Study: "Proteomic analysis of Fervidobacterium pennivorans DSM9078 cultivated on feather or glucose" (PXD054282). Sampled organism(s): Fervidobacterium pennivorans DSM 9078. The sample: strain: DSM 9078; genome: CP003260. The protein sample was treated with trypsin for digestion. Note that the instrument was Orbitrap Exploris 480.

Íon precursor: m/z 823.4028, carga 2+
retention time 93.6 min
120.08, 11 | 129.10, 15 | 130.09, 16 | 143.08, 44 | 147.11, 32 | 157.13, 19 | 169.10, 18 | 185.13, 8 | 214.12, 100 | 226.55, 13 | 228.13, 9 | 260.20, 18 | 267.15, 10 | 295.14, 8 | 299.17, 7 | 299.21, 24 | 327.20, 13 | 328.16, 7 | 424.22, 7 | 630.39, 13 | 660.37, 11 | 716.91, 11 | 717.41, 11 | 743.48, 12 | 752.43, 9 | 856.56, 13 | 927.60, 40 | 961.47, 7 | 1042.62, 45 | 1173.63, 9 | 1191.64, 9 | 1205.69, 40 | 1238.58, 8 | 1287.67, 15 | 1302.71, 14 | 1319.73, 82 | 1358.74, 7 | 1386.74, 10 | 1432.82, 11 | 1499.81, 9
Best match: FFLSDGSWYAIRPS (0.50)
Observed mass: 1644.791 Da
Fragment assignments:
120.08, 11 imm. F | 129.10, 15 none | 130.09, 16 none | 143.08, 44 none | 147.11, 32 none | 157.13, 19 none | 169.10, 18 none | 185.13, 8 none | 214.12, 100 none | 226.55, 13 none | 228.13, 9 none | 260.20, 18 none | 267.15, 10 a2 | 295.14, 8 b2 | 299.17, 7 none | 299.21, 24 none | 327.20, 13 none | 328.16, 7 none | 424.22, 7 none | 630.39, 13 none | 660.37, 11 none | 716.91, 11 none | 717.41, 11 none | 743.48, 12 none | 752.43, 9 none | 856.56, 13 none | 927.60, 40 none | 961.47, 7 y8-H2O | 1042.62, 45 none | 1173.63, 9 none | 1191.64, 9 none | 1205.69, 40 none | 1238.58, 8 y11 | 1287.67, 15 none | 1302.71, 14 none | 1319.73, 82 none | 1358.74, 7 none | 1386.74, 10 none | 1432.82, 11 none | 1499.81, 9 none